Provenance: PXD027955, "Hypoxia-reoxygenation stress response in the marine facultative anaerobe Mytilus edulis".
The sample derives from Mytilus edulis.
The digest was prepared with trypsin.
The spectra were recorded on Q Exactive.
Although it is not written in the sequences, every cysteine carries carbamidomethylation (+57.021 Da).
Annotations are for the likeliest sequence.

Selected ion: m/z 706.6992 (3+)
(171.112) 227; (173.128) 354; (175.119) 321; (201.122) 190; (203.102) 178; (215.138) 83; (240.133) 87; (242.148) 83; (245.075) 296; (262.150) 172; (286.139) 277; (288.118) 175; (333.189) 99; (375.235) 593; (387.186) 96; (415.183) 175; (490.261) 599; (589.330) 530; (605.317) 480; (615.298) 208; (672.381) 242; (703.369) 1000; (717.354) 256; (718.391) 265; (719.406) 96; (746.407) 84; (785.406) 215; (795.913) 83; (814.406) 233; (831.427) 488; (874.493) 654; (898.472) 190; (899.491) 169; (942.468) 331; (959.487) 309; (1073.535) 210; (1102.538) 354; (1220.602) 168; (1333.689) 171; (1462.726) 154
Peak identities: 171.112 = b2, 173.128 = LS-CO internal, 175.119 = y1, 201.122 = LS internal, 245.075 = DE internal, 262.150 = y2, 286.139 = b3, 375.235 = y3, 387.186 = a4, 415.183 = b4, 490.261 = y4, 589.330 = y5, 703.369 = y6, 785.406 = b7, 795.913 = y13^2, 814.406 = y7-NH3, 831.427 = y7, 942.468 = y8-NH3, 959.487 = y8, 1073.535 = y9, 1220.602 = y10, 1333.689 = y11, 1462.726 = y12
Peptide call: AVDEIKELFNQQNVDLSR
Estimated confidence: very strong
Precursor mass error: +0.2 ppm
Bond coverage: 16 of 17
Residues whose order the peaks leave open: A1-V2